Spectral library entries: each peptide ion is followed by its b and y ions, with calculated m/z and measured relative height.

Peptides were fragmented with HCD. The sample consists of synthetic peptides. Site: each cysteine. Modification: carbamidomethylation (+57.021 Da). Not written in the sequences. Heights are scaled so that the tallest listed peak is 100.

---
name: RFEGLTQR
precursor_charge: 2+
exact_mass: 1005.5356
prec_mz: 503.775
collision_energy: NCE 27
peaks:
  175.119: 100  # y1
  303.178: 6  # y2
  304.177: 6  # b2
  352.690: 6  # b6++
  433.219: 32  # b3
  490.241: 8  # b4
  574.331: 58  # y5
  603.325: 59  # b5
  703.373: 28  # y6
  704.373: 50  # b6
  832.431: 73  # b7
  850.442: 76  # y7

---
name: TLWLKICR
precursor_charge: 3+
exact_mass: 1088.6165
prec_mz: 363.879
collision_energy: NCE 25
peaks:
  175.119: 5  # y1
  215.139: 14  # b2
  224.620: 1  # y3++
  288.668: 12  # y4++
  335.150: 7  # y2
  345.210: 18  # y5++
  438.250: 100  # y6++
  448.234: 33  # y3
  494.792: 20  # y7++
  576.329: 62  # y4
  689.413: 31  # y5

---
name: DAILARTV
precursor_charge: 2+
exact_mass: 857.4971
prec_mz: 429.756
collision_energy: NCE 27
peaks:
  187.071: 18  # b2
  219.134: 1  # y2
  280.182: 1  # y5++
  300.155: 16  # b3
  336.724: 6  # y6++
  375.235: 4  # y3
  413.239: 1  # b4
  446.272: 49  # y4
  559.356: 100  # y5
  640.378: 1  # b6
  672.440: 23  # y6

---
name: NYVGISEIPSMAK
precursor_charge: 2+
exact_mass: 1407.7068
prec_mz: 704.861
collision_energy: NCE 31
peaks:
  147.113: 8  # y1
  218.150: 5  # y2
  278.114: 67  # b2
  349.190: 6  # y3
  377.182: 47  # b3
  434.203: 20  # b4
  436.222: 3  # y4
  533.275: 100  # y5
  547.287: 3  # b5
  566.308: 2  # y11++
  646.359: 19  # y6
  775.402: 11  # y7
  862.434: 60  # y8
  975.518: 12  # y9
  1032.539: 81  # y10
  1131.608: 37  # y11

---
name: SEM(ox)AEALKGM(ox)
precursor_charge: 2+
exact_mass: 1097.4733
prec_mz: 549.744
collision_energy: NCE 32
peaks:
  166.053: 100  # y1
  217.082: 9  # b2
  223.075: 5  # y2
  351.170: 12  # y3
  364.117: 6  # b3
  435.154: 2  # b4
  441.707: 3  # y8++
  464.254: 7  # y4
  535.291: 13  # y5
  664.333: 10  # y6
  735.371: 11  # y7
  882.406: 3  # y8

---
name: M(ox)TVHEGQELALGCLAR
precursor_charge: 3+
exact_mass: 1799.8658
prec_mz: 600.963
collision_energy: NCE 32
peaks:
  175.119: 6  # y1
  246.156: 4  # y2
  249.090: 2  # b2
  260.139: 2  # y4++
  345.192: 5  # y6++
  348.159: 1  # b3
  359.240: 5  # y3
  400.174: 10  # b7++
  464.695: 45  # b8++
  485.218: 3  # b4
  519.271: 14  # y4
  521.237: 14  # b9++
  556.756: 4  # b10++
  576.292: 100  # y5
  614.260: 4  # b5
  671.282: 4  # b6
  689.376: 61  # y6
  760.413: 59  # y7
  799.340: 13  # b7
  873.497: 9  # y8
  928.383: 56  # b8
  1002.540: 3  # y9
  1041.467: 9  # b9
  1112.504: 16  # b10

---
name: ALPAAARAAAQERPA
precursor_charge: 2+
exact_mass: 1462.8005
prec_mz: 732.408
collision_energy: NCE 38
peaks:
  185.128: 15  # b2
  187.108: 57  # y2
  282.181: 8  # b3
  343.209: 27  # y3
  353.218: 4  # b4
  424.255: 4  # b5
  472.251: 3  # y4
  485.265: 3  # y9++
  495.293: 2  # b6
  520.783: 4  # y10++
  556.302: 7  # y11++
  600.310: 8  # y5
  639.357: 89  # b13++
  640.347: 46  # y13++
  651.394: 9  # b7
  671.347: 14  # y6
  687.884: 3  # b14++
  696.889: 100  # y14++
  742.384: 23  # y7
  793.468: 5  # b9
  813.421: 34  # y8
  864.505: 6  # b10
  992.564: 8  # b11
  1121.606: 17  # b12
  1279.687: 3  # y13

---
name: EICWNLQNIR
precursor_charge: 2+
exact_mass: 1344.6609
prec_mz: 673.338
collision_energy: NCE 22
peaks:
  175.119: 19  # y1
  243.134: 13  # b2
  288.203: 12  # y2
  402.246: 30  # y3
  403.165: 22  # b3
  472.259: 6  # y7++
  530.305: 45  # y4
  552.274: 100  # y8++
  589.244: 3  # b4
  608.816: 4  # y9++
  643.389: 31  # y5
  703.287: 4  # b5
  757.432: 55  # y6
  816.371: 5  # b6
  943.511: 44  # y7
  1103.542: 27  # y8
  1171.556: 2  # b9

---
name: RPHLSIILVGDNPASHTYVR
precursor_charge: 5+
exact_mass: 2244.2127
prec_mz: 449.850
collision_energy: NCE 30
peaks:
  175.119: 19  # y1
  252.656: 3  # b4++
  254.161: 17  # b2
  269.653: 3  # y4++
  274.187: 11  # y2
  296.172: 16  # b5++
  310.831: 14  # y8+++
  338.182: 11  # y5++
  352.714: 48  # b6++
  381.698: 14  # y6++
  391.220: 6  # b3
  409.256: 66  # b7++
  417.217: 18  # y7++
  437.251: 19  # y3
  465.743: 99  # y8++
  465.798: 18  # b8++
  504.304: 5  # b4
  522.765: 18  # y9++
  538.298: 33  # y4
  580.278: 5  # y10++
  591.336: 25  # b5
  608.789: 29  # y11++
  658.323: 11  # y12++
  675.357: 23  # y5
  704.420: 100  # b6
  762.389: 46  # y6
  817.504: 81  # b7
  833.426: 26  # y7
  930.479: 13  # y8
  930.588: 9  # b8

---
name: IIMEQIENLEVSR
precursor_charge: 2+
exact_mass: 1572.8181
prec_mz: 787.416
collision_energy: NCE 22
peaks:
  175.119: 9  # y1
  227.175: 54  # b2
  262.151: 49  # y2
  358.216: 17  # b3
  361.219: 31  # y3
  487.258: 26  # b4
  490.262: 37  # y4
  544.291: 7  # y9++
  603.346: 14  # y5
  608.812: 9  # y10++
  615.317: 36  # b5
  674.332: 100  # y11++
  717.389: 33  # y6
  728.401: 40  # b6
  730.874: 13  # y12++
  846.432: 89  # y7
  857.444: 16  # b7
  959.516: 56  # y8
  971.487: 10  # b8
  1084.571: 21  # b9
  1087.574: 42  # y9
  1213.613: 15  # b10
  1216.617: 34  # y10
  1312.682: 14  # b11
  1347.657: 41  # y11
  1399.714: 3  # b12